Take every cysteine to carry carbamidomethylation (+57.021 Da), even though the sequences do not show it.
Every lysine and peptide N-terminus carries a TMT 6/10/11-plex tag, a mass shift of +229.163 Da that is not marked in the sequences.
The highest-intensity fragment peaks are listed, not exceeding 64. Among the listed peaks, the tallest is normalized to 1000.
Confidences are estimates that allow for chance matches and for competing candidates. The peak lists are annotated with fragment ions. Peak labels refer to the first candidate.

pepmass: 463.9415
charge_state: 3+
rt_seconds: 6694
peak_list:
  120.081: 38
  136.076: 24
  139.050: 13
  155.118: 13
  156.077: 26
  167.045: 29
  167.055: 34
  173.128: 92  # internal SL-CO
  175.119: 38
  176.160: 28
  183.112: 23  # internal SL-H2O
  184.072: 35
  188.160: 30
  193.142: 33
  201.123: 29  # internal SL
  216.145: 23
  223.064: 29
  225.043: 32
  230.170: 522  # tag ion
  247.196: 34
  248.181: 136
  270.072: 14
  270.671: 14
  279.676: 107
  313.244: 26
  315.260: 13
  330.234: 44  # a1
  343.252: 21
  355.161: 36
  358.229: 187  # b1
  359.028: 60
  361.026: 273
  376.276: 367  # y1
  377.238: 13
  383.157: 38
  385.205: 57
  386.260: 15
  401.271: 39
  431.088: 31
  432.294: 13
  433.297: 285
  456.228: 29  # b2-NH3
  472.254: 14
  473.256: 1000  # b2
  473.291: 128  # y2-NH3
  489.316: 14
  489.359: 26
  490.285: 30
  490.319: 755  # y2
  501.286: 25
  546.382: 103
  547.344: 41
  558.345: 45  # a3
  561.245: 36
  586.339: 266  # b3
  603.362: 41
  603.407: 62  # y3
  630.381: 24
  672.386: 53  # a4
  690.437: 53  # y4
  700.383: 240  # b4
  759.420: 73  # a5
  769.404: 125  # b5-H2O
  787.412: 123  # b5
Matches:
  QDINSLNK (almost certain)
Chemical formula: C54[13C]8H106N14[15N]2O19
Monoisotopic mass: 1388.8029 Da
Intensity explained: 68%
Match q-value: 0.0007
Source protein: Syntaxin-5 (STX5, Q13190)
Location: 141-148
Measured neutral mass: 1388.803 Da

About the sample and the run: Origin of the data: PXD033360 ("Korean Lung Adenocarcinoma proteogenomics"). This one is from Homo sapiens. Conditions of this sample: material: lung tissue; clinical group: never-smoker lung adenocarcinoma without EGFR or ALK alteration; extract: tryptic peptides, high-pH reversed-phase fraction, global proteome; fraction: 16. Enzymatic digestion was performed using trypsin. MS/MS on Q Exactive, fragmentation by HCD.